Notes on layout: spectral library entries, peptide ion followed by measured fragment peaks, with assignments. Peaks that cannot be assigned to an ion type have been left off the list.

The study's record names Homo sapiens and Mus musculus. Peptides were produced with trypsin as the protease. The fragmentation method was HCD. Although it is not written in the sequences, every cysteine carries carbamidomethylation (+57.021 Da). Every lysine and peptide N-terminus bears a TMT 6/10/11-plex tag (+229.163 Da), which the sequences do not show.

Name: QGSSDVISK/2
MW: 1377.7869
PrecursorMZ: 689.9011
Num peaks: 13
230.170 100 cleaved tag
330.235 7 a1
358.229 10 b1
376.276 15 y1
415.251 3 b2
463.309 15 y2
502.286 3 b3
576.394 7 y3
675.463 9 y4
803.411 8 b6
877.523 4 y6
916.494 8 b7
1003.528 4 b8
Probability correct: 99%

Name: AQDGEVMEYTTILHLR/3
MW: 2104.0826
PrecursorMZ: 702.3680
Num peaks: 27
110.071 10 imm H
136.075 28 imm Y
175.118 19 y1
223.156 6 int. LH-CO
230.170 20 cleaved tag
251.150 11 int. LH
261.090 13 int. ME
288.202 10 y2
301.205 8 b1
408.235 8 y3-NH3
425.262 14 y3
429.266 13 b2
538.346 23 y4
544.291 23 b3
601.314 15 b4
651.427 7 y5
730.355 100 b5
752.477 18 y6
829.423 67 b6
853.524 23 y7
960.464 15 b7
1016.586 25 y8
1089.498 17 b8
1090.499 18 b8 M+1
1145.631 17 y9
1146.635 20 y9 M+1
1276.660 6 y10
Probability correct: 99%